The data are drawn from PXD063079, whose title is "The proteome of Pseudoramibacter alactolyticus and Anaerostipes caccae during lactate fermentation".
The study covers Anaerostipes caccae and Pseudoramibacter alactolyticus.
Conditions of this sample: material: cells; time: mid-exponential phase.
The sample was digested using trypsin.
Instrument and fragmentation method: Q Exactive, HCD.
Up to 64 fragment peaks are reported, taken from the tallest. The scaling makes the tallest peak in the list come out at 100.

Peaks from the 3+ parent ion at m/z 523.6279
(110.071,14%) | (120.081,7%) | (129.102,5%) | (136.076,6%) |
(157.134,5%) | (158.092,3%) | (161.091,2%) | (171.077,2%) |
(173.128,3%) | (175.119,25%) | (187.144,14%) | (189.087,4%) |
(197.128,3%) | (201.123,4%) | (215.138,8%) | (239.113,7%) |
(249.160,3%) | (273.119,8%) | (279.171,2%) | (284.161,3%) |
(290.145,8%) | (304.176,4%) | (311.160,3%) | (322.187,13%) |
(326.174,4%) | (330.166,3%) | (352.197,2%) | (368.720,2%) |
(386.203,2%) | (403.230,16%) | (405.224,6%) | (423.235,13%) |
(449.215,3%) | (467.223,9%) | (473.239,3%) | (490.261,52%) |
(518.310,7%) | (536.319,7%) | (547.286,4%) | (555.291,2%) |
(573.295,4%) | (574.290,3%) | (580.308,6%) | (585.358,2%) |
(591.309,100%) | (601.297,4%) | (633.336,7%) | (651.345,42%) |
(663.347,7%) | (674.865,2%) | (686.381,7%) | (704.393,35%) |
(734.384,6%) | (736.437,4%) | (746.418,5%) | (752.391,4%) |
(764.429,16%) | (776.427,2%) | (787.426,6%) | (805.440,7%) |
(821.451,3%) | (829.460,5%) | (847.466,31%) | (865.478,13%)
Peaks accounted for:
175.119  y1
290.145  y2
403.230  y3
490.261  y4
591.309  y5
704.393  y6
805.440  y7
322.187  b3
423.235  b4
536.319  b5
651.345  b6
326.174  b6²⁺
764.429  b7
865.478  b8
158.092  y1-NH3
273.119  y2-NH3
386.203  y3-NH3
473.239  y4-NH3
573.295  y5-H2O
686.381  y6-H2O
787.426  y7-H2O
304.176  b3-H2O
405.224  b4-H2O
518.310  b5-H2O
633.336  b6-H2O
746.418  b7-H2O
847.466  b8-H2O
157.134  a2
736.437  a7
161.091  internal TS-CO
171.077  internal TS-H2O
173.128  internal SL-CO
187.144  internal TL-CO
189.087  internal TS
197.128  internal TL-H2O
201.123  internal SL
215.138  internal TL
239.113  internal HT
330.166  internal TLD
352.197  internal IHT
467.223  internal HTLD
110.071  H immonium
Assignment: AIHTLDLTLTSLDR (almost certain, 99%)
Formula: C68H117N19O23 | Share of listed intensity explained: 86% | Bond coverage: 11 of 13 | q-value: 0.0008 | Taxon: Pseudoramibacter alactolyticus | Residues the ladder does not order: A1-H3